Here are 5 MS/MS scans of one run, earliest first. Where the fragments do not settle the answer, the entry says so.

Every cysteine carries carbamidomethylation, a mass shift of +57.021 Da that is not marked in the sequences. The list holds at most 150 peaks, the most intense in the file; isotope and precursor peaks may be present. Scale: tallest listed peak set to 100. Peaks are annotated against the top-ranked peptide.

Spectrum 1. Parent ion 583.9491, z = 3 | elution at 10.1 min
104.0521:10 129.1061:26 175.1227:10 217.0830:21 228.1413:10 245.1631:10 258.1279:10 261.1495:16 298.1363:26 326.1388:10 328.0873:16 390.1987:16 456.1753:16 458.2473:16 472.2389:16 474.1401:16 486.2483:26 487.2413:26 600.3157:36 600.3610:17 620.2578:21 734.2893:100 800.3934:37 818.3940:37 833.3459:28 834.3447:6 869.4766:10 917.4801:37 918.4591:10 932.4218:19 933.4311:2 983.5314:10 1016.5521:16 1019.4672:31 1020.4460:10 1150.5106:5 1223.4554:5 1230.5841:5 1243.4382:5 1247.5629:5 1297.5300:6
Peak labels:
imm(M): 104.0521
y3+: 390.1987
y5+: 620.2578
y6+: 734.2893
b8-H2O+: 800.3934
b8+: 818.3940
b9+: 917.4801
y8+: 932.4218
y8+ isotope: 933.4311
b10+: 1016.5521
y9+: 1019.4672
y10+: 1150.5106
Leading candidate: KTGAEIMSVVNDDENK 90%

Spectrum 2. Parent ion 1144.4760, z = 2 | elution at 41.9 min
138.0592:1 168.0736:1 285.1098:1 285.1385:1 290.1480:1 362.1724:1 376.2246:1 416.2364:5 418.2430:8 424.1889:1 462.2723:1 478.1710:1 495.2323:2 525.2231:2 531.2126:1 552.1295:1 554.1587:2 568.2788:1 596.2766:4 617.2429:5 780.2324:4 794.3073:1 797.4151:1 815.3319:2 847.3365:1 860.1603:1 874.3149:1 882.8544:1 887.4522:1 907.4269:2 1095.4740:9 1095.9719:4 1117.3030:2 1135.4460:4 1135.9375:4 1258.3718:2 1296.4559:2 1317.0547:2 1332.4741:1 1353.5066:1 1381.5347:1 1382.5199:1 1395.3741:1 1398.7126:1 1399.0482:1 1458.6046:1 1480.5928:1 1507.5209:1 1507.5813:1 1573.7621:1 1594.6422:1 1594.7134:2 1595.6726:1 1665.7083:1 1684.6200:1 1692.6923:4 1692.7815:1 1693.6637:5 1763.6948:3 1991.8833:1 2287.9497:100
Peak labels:
y2+: 290.1480
b3+: 362.1724
a5+: 568.2788
b5+: 596.2766
b8+: 907.4269
p-H3PO4++: 1095.4740
p-H3PO4++ isotope: 1095.9719
y10-NH3+: 1135.4460
y13+: 1381.5347
y14+: 1480.5928
y16-H3PO4+: 1594.7134
y16+: 1692.6923
y17+: 1763.6948
y19-H3PO4+: 1991.8833
p+: 2287.9497
Leading candidate: TPYYAPDVGDGGLS[Phospho]PTPDDDR 50% or TPYYAPDVGDGGLSPT[Phospho]PDDDR 40%
Too few site-determining ions to place the modification firmly.

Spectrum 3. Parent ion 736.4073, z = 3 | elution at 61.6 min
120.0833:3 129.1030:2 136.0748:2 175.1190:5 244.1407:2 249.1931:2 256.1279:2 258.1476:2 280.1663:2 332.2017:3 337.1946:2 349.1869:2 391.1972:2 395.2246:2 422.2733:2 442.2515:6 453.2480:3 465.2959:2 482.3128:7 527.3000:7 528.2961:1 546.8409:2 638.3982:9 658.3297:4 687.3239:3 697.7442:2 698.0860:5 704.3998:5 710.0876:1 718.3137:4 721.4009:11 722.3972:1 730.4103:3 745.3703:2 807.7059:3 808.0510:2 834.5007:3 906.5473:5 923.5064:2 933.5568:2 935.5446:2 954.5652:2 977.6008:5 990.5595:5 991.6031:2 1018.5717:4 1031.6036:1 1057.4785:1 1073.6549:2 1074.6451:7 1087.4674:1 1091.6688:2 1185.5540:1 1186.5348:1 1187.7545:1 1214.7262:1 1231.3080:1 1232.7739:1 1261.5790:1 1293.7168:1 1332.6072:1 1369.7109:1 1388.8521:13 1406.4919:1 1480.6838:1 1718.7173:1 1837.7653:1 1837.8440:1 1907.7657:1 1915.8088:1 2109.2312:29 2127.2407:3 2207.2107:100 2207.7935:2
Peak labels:
y1+: 175.1190
b2+: 244.1407
internal PAS: 256.1279
b9-H3PO4++: 453.2480
y4+: 482.3128
y5+: 638.3982
b7-H3PO4+: 721.4009
p-H2O+++: 730.4103
y16-H3PO4++: 834.5007
y8-NH3+: 906.5473
y18-H3PO4++: 933.5568
y9-NH3+: 977.6008
b10-H3PO4+: 1018.5717
y10-H2O+: 1073.6549
y10-NH3+: 1074.6451
y10+: 1091.6688
y13+: 1388.8521
p+: 2207.2107
Leading candidate: RSPTPLS[Phospho]PSLPASVVRPPLR 80% or RSPT[Phospho]PLSPSLPASVVRPPLR 5% or anything else 15%
Too few site-determining ions to place the modification firmly.

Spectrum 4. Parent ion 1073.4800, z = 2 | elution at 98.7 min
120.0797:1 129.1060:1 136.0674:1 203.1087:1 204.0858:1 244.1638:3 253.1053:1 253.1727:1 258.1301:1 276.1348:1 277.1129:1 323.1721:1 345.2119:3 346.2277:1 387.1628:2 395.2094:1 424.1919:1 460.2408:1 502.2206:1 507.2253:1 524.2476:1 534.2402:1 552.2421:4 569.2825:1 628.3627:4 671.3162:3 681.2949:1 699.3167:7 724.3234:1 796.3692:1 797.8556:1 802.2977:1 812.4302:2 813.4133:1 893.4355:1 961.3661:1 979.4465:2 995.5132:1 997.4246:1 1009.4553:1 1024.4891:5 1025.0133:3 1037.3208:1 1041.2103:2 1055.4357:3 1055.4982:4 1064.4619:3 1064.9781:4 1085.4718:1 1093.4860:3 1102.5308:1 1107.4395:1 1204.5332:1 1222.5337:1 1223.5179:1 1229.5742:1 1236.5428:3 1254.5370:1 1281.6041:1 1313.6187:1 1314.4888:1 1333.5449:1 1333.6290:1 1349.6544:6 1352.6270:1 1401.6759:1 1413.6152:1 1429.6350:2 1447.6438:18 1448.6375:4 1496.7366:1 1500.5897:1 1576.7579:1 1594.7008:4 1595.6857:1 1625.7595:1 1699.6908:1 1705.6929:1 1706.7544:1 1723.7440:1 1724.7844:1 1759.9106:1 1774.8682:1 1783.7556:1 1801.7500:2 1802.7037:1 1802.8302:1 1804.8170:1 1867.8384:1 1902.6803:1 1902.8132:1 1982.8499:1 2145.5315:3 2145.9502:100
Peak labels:
imm(F): 120.0797
y2+: 244.1638
b3+: 276.1348
y3+: 345.2119
a5+: 524.2476
b5-H2O+: 534.2402
b5+: 552.2421
y6+: 628.3627
a6+: 671.3162
b6-H2O+: 681.2949
b6+: 699.3167
y14++: 724.3234
b7+: 796.3692
y15++: 797.8556
y9+: 979.4465
y11-H3PO4+: 995.5132
y18++: 1009.4553
p-H3PO4++: 1024.4891
p-H2O++: 1064.4619
p-NH3++: 1064.9781
y11+: 1093.4860
y12-H2O+: 1204.5332
y12+: 1222.5337
b12-H2O+: 1236.5428
b12+: 1254.5370
y13-NH3+: 1333.5449
y14-H3PO4+: 1349.6544
y14-H2O+: 1429.6350
y14+: 1447.6438
y14+ isotope: 1448.6375
y15-H3PO4+: 1496.7366
b14-H2O+: 1500.5897
y15+: 1594.7008
y16-H3PO4+: 1625.7595
y16+: 1723.7440
b17-H2O+: 1783.7556
b17+: 1801.7500
b18-H3PO4+: 1804.8170
b18+: 1902.8132
p+: 2145.9502
Leading candidate: AGFFEFPQEGGSPS[Phospho]PSVTPK 55% or AGFFEFPQEGGS[Phospho]PSPSVTPK 40%
Too few site-determining ions to place the modification firmly.

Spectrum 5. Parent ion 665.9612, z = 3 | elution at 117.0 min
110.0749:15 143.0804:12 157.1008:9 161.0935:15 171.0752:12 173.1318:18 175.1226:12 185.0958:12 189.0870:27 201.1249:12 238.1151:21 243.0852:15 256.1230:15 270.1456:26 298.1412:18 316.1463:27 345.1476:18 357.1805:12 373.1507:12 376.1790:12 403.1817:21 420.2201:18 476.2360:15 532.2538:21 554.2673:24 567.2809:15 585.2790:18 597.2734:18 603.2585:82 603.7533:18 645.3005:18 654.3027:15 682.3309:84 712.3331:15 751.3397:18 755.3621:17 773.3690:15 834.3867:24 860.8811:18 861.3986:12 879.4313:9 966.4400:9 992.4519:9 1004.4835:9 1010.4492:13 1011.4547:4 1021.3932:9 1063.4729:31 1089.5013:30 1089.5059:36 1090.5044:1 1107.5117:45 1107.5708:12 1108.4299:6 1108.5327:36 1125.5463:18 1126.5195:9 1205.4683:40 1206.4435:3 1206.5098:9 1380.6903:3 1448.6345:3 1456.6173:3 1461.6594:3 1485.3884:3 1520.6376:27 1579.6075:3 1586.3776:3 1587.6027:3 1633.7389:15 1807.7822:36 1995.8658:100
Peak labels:
a2+: 161.0935
b2-H2O+: 171.0752
b2+: 189.0870
y7-H3PO4++: 376.1790
internal SSLD: 403.1817
b5+: 476.2360
y11-H3PO4++: 554.2673
y5+: 585.2790
y11++: 603.2585
y6+: 682.3309
y7-H3PO4+: 751.3397
b8-H2O+: 773.3690
y16++: 860.8811
y10-H3PO4+: 1010.4492
y10-H3PO4+ isotope: 1011.4547
y9+: 1021.3932
y11-H3PO4+: 1107.5117
y10+: 1108.4299
y14+: 1520.6376
y15+: 1633.7389
y17+: 1807.7822
p+: 1995.8658
Leading candidate: TSSSLDSLPSATS[Phospho]PSHEGR 99%

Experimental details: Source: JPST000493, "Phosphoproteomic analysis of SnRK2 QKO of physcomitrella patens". The study looks for phosphoproteins that act downstream of SnRK2 protein kinases in abscisic acid (ABA) signalling in the moss Physcomitrella patens. Phosphoproteomes of a SnRK2 quadruple knockout mutant were measured by label-free LC-MS/MS, presumably alongside wild type. Cleaved with trypsin. Measurements were performed with TripleTOF 5600 as the instrument.